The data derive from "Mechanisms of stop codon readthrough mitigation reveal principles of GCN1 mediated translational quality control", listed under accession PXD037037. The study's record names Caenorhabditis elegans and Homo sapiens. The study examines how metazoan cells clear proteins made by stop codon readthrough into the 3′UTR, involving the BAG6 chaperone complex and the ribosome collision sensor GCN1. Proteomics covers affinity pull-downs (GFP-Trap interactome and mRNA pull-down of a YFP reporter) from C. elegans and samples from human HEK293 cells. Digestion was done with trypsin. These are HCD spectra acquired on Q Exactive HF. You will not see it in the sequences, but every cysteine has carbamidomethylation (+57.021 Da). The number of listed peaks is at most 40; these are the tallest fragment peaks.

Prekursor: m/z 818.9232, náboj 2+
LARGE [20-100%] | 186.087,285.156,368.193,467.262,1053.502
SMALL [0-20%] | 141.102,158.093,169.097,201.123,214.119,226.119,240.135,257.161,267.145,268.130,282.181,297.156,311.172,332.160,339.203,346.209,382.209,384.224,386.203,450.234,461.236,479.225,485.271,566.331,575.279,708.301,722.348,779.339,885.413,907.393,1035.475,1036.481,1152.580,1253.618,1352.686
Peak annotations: 346.209 y3+ +AQK, 461.236 y4+ +D, 575.279 y5+ +N, 722.348 y6+ +F, 885.413 y7+ +Y, 1053.502 y9+ +PA, 1152.580 y10+ +V, 1253.618 y11+ +T, 1352.686 y12+ +V, 186.087 b2+ +NA, 285.156 b3+ +V, 384.224 b4+ +V, 485.271 b5+ +T, 1036.481 y9-NH3+, 267.145 b3-H2O+, 268.130 b3-NH3+, 467.262 b5-H2O+, 566.331 b6-H2O+, 158.093 a2+, 257.161 a3+, 141.102 internal-PA-CO, 169.097 internal-PA, 201.123 internal-VT, 332.160 internal-PAY, 708.301 internal-PAYFND
Plausible peptides:
1) NAVVTVPAYFNDAQK: 0.99
Modifications: none
Monoisotopic mass: 1635.8257 Da
Mass error: +3.8 ppm
Backbone bonds with an ion: 10 of 14
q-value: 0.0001
Source protein: Endoplasmic reticulum chaperone BiP homolog (hsp-4, P20163)
Taxon: Caenorhabditis elegans
Measured neutral mass: 1635.832 Da
Residues whose order the peaks leave open: N1-A2, P7-A8, A13-K15